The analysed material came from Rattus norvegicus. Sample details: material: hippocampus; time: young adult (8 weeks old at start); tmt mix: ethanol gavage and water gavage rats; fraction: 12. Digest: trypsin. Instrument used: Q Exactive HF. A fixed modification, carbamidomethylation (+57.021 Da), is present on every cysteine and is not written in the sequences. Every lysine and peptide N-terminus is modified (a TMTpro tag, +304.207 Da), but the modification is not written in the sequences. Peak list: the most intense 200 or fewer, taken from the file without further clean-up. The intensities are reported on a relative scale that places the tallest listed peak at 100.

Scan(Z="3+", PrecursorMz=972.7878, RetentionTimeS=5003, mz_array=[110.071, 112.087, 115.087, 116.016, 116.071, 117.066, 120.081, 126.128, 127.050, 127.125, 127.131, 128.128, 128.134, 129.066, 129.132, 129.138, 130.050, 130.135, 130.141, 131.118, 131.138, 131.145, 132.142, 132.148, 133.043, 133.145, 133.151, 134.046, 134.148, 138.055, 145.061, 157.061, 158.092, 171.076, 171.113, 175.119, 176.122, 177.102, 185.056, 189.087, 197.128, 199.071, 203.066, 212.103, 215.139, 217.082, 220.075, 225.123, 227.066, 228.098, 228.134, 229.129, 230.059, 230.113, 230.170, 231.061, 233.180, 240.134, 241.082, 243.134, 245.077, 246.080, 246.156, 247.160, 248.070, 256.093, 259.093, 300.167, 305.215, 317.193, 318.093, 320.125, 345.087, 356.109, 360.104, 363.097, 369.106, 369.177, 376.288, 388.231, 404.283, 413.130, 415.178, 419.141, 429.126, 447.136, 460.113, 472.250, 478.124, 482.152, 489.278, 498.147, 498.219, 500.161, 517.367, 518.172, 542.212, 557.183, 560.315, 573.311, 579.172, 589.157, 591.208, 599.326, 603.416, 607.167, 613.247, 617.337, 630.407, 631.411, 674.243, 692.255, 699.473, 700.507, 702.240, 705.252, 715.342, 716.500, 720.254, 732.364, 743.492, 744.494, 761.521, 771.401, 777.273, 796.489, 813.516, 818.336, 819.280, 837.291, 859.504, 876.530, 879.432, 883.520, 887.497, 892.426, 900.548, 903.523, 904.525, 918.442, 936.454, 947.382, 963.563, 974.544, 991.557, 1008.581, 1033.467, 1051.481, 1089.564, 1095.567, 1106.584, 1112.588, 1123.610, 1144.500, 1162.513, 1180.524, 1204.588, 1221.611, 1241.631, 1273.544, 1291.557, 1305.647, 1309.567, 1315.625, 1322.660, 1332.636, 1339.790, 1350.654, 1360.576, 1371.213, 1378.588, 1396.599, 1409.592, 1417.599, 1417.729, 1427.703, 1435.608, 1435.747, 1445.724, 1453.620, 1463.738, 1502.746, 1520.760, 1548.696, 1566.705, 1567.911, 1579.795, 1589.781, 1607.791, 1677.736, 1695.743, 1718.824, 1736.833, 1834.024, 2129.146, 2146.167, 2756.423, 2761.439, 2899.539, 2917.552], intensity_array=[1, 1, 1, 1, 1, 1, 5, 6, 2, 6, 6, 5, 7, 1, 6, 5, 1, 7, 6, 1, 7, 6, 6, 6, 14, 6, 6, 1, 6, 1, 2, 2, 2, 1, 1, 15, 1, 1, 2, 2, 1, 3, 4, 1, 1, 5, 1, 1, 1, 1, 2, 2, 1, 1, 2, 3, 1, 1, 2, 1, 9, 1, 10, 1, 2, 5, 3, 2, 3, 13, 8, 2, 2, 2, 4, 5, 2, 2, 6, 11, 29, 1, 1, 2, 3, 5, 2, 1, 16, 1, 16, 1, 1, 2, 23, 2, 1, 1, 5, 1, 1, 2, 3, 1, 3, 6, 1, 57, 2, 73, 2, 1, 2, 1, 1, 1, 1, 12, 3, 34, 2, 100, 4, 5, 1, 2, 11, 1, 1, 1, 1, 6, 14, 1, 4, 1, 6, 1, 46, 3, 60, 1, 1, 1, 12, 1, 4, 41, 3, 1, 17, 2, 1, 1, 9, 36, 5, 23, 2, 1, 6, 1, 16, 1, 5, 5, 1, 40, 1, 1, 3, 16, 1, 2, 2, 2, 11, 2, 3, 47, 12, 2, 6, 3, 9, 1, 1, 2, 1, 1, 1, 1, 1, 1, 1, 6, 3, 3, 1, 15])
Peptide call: VLNICSDDELGSEEDGFDGATAAAR
Conf.: 99%
Modifications: only the fixed ones
Molecular formula: C114[13C]7H191N31[15N]2O48S
Monoisotopic mass: 2915.3416 Da
Backbone bonds with an ion: 24 of 24
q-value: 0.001
From protein: Protein phosphatase 3 catalytic subunit alpha (Ppp3ca, P63329)
Species: Rattus norvegicus
Neutral mass: 2915.342 Da
Termini: one end was not made by the enzyme
Stretches of unproven order: none
Labelled peaks:
744.494: b4
631.411: b3
936.454: y10
617.337: y7
1453.620: y15
904.525: b5
1051.481: y11
1350.654: b9
1180.524: y12
732.364: y8
404.283: b1
1221.611: b8
517.367: b2
1106.584: b7
1309.567: y13
489.278: y5
478.124: internal-CSDD
1396.599: y14
175.119: y1
133.043: imm(C(cam))
879.432: y9
317.193: y3
1463.738: b10
991.557: b6
716.500: a4
388.231: y4
1435.608: y15-H2O
246.156: y2
245.077: internal-DE
1162.513: y12-H2O
1566.705: y16
318.093: internal-SDD
128.134: reporter ion
130.135: reporter ion
131.138: reporter ion
126.128: reporter ion
1520.760: b11
129.132: reporter ion
134.148: reporter ion
127.125: reporter ion
133.145: reporter ion
131.145: reporter ion
876.530: a5
127.131: reporter ion
130.141: reporter ion
376.288: a1
133.151: reporter ion
1291.557: y13-H2O
132.148: reporter ion
132.142: reporter ion
1322.660: a9
1204.588: b8-NH3
447.136: internal-SDDE
1332.636: b9-H2O
363.097: internal-CSD
560.315: y6
129.138: reporter ion
128.128: reporter ion
120.081: imm(F)
217.082: internal-SE
360.104: internal-DDE
887.497: b5-NH3
203.066: internal-SD
1033.467: y11-H2O
1445.724: b10-H2O
305.215: tag ion
1378.588: y14-H2O
918.442: y10-H2O
199.071: internal-SE-H2O
259.093: internal-EE
603.416: a3
1089.564: b7-NH3
1548.696: y16-H2O
231.061: internal-DD
241.082: internal-EE-H2O
248.070: internal-CS
345.087: internal-CSD-H2O
127.050: internal-GS-H2O
229.129: y2-NH3
1435.747: a10
189.087: internal-SE-CO
145.061: internal-GS
158.092: y1-NH3
1502.746: b11-H2O
185.056: internal-SD-H2O
1589.781: b12-H2O
320.125: internal-DGF
300.167: y3-NH3
228.134: internal-LN
1607.791: b12
171.113: internal-LG
227.066: internal-DE-H2O
225.123: internal-EL-H2O
963.563: a6
715.342: y8-NH3
246.080: internal-DE isotope
220.075: internal-CS-CO
117.066: internal-GS-CO
247.160: y2 isotope
1718.824: b13-H2O
599.326: y7-H2O
176.122: y1 isotope
1695.743: y17
472.250: y5-NH3
215.139: internal-EL-CO
1677.736: y17-H2O
112.087: imm(R-NH3)
1736.833: b13
243.134: internal-EL
230.059: internal-CS-H2O
212.103: internal-GAT-H2O
1579.795: a12
129.066: internal-GA
230.113: internal-GAT
134.046: imm(C(cam)) isotope